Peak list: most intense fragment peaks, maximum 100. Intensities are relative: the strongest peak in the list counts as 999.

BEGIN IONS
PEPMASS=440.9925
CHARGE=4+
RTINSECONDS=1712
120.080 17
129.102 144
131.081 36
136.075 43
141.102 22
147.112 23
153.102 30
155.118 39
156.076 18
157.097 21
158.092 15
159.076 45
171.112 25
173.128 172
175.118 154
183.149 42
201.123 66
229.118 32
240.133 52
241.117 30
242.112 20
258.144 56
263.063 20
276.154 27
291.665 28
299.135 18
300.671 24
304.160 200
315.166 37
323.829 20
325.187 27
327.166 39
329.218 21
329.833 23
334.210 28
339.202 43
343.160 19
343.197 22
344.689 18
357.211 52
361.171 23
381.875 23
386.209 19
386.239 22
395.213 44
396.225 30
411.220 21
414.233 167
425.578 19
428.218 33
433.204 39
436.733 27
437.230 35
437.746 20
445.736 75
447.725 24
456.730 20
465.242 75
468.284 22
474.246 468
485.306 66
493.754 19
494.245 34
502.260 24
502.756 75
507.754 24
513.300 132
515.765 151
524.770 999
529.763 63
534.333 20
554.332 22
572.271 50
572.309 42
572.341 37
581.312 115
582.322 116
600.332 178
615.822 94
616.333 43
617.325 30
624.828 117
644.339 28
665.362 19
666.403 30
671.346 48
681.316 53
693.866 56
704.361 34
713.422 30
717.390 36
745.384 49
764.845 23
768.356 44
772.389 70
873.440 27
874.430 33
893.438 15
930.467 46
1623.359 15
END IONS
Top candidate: KEVGVSITGTTVREER
Confidence in the match: 99%
Calculated mass: 1759.9428 Da
Mass error: -1.1 ppm
Intensity explained: 76%
Bonds covered: 13 of 15
Protein match: Titin (TTN, Q8WZ42)
Residues: 900-915
Assignments: internal-VG-CO at 129.10; internal-TG-CO at 131.08; internal-VG at 157.10; y1-NH3+ at 158.09; internal-TG at 159.08; internal-SI-CO at 173.13; y1+ at 175.12; internal-SI at 201.12; internal-EV at 229.12; b2-H2O+ at 240.13; b2-NH3+ at 241.12; b2+ at 258.14; b6-H2O++ at 291.67; b6++ at 300.67; y2+ at 304.16; a3+ at 329.22; b3-H2O+ at 339.20; internal-VGVS at 343.20; y5++ at 344.69; b3+ at 357.21; internal-TGTT at 361.17; y6-H2O++ at 386.21; a4+ at 386.24; y6++ at 395.21; b4-H2O+ at 396.23; b4+ at 414.23; y3+ at 433.20; parent-NH3++++ at 436.73; y7++ at 445.74; y8-H2O++ at 465.24; y8++ at 474.25; a5+ at 485.31; b5+ at 513.30; y9-H2O++ at 515.77; y9++ at 524.77; y4-NH3+ at 572.27; y10-H2O++ at 572.31; a6+ at 572.34; y10++ at 581.31; b6-H2O+ at 582.32; b6+ at 600.33; y11-H2O++ at 615.82; y11++ at 624.83; y12-H2O++ at 665.36; y5-NH3+ at 671.35; y13-H2O++ at 693.87; b7+ at 713.42; y6-NH3+ at 772.39; y7-NH3+ at 873.44; y8-NH3+ at 930.47

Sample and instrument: Sample species: Homo sapiens. Recorded for this sample: clinical group: histologically normal; time: fetal; material: heart; extract: basic reversed-phase peptide fractionation; method: basic reversed-phase fractionation, LTQ Orbitrap Elite; fraction: 28. Protein cleavage by trypsin. Acquired with HCD fragmentation.